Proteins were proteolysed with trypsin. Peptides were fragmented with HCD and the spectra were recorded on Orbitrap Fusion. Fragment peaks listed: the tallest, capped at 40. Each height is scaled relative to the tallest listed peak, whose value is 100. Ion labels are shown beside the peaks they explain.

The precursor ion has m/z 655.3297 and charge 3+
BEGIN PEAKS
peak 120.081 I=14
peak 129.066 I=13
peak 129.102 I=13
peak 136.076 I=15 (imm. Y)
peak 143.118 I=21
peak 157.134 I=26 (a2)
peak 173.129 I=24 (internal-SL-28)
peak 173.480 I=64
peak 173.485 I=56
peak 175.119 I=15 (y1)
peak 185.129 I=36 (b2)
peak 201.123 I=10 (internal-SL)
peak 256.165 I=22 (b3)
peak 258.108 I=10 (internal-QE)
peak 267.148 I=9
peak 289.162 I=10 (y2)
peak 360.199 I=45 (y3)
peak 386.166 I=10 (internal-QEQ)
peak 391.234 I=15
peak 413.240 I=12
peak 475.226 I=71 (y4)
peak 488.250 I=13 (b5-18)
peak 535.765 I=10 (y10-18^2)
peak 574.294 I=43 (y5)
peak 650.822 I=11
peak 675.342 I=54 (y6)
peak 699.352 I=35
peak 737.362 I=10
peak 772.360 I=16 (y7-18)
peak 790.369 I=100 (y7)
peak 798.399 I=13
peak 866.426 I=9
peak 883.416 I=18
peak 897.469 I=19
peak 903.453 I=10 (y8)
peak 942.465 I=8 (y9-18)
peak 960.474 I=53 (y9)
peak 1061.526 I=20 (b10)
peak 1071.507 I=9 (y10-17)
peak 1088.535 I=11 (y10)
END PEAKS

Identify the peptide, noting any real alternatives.
IAAYSLQEQGLDTVDANR - 99%

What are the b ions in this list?
b2, b3 and b10.

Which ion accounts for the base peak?
m/z 790.369 represents y7, namely the last 7 residues (DTVDANR), charge 1+.

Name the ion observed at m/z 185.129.
At m/z 185.129: b2, corresponding to the first 2 residues (IA), charge 1+.

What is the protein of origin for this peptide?
GTP cyclohydrolase II (CHLRE_09g393900v5, A0A2K3DDB1), residues 186 to 203.